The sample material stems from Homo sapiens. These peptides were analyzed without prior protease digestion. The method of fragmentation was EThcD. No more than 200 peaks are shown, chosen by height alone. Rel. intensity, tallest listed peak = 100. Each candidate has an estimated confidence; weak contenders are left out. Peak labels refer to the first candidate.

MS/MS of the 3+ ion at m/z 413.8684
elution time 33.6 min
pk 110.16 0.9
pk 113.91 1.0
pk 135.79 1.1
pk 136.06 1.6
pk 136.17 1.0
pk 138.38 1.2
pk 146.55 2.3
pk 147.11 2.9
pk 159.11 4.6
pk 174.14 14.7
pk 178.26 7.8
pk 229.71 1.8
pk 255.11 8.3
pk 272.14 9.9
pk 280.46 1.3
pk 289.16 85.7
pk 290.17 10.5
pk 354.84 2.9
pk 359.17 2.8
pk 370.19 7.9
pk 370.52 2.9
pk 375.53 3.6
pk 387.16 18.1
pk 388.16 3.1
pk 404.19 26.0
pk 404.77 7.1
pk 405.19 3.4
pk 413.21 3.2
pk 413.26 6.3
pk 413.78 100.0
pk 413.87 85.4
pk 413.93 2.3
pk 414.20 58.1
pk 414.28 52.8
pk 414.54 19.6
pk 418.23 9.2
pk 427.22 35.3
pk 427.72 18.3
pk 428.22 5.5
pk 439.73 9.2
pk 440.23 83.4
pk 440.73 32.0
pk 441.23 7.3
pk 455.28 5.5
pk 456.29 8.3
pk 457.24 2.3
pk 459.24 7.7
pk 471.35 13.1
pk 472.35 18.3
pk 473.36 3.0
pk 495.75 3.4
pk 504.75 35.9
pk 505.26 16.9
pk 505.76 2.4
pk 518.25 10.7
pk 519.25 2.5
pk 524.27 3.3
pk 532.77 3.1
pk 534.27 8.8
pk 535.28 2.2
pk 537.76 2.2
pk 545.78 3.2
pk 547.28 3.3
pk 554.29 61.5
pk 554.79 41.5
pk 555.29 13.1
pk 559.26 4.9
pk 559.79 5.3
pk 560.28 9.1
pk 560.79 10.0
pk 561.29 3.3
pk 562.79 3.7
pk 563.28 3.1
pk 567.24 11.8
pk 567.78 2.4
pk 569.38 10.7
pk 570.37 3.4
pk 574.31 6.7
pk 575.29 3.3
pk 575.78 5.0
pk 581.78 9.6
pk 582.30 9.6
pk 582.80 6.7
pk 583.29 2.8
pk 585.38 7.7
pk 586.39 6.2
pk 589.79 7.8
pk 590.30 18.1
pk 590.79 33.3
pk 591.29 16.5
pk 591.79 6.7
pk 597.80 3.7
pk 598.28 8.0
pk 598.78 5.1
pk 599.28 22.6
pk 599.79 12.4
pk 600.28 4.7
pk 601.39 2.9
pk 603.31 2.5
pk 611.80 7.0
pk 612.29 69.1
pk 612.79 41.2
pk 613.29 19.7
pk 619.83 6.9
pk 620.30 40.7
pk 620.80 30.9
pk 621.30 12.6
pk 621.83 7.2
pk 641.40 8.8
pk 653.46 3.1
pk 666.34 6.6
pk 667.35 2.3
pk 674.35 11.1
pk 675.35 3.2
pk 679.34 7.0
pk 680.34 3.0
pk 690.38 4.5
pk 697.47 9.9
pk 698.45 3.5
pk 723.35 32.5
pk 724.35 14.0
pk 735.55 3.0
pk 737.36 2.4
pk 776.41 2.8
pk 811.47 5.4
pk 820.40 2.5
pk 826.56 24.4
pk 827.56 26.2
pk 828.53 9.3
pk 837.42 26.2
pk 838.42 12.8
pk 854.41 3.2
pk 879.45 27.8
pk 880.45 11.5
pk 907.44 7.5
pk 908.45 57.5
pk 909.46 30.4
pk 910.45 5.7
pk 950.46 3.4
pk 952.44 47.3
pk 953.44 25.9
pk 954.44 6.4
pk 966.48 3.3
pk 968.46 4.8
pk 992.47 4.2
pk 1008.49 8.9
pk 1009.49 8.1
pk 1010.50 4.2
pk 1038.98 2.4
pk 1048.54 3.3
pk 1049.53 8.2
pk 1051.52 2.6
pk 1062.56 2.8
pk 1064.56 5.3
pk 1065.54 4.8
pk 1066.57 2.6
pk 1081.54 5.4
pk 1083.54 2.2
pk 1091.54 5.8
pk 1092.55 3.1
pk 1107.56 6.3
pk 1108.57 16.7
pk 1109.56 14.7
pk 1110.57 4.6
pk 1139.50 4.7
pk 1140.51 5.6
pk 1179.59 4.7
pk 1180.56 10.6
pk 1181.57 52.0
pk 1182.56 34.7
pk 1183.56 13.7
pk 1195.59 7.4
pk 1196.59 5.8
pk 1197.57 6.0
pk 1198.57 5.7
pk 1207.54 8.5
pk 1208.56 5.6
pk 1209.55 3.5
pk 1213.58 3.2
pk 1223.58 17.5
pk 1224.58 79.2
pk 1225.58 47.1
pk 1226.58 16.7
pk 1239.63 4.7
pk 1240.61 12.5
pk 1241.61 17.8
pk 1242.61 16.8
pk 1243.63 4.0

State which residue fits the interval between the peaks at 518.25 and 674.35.
The gap amounts to 156.10; the matching residue is arginine (R) at residue mass 156.10.

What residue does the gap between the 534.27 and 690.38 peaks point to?
The two peaks differ by 156.11; this matches arginine (R), residue mass 156.10.

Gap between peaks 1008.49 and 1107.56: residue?
gap=99.07; residue=valine (V); residue mass=99.07

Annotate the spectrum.
mz,ion
534.27,y4+
690.38,y5+
427.22,y6++
968.46,y7+
562.79,y8++
375.53,y8+++
518.25,z4+
674.35,z5+
837.42,z6+
952.44,z7+
272.14,b2+
387.16,b3+
545.78,b8++
289.16,c2+
404.19,c3+
723.35,c5+
879.45,c6+
440.23,c6++
1008.49,c7+
504.75,c7++
1107.56,c8+
554.29,c8++
950.46,y7-H2O+
838.42,z6+H+
1109.56,z8+H+
255.11,b2-NH3+
359.17,a3+
413.87,parent+++
620.30,parent++
290.17,c2+ 13C
388.16,b3+ 13C
405.19,c3+ 13C
414.20,parent+++ 13C
414.54,parent+++ 13C2
427.72,y6++ 13C
428.22,y6++ 13C2
440.73,c6++ 13C
441.23,c6++ 13C2
505.26,c7++ 13C
505.76,c7++ 13C2
554.79,c8++ 13C
555.29,c8++ 13C2
620.80,parent++ 13C
621.30,parent++ 13C2
675.35,z5+ 13C
724.35,c5+ 13C
880.45,c6+ 13C
953.44,z7+ 13C
954.44,z7+ 13C2
1009.49,c7+ 13C
1010.50,c7+ 13C2

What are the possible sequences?
DRDYRREVM (almost certain, 99%)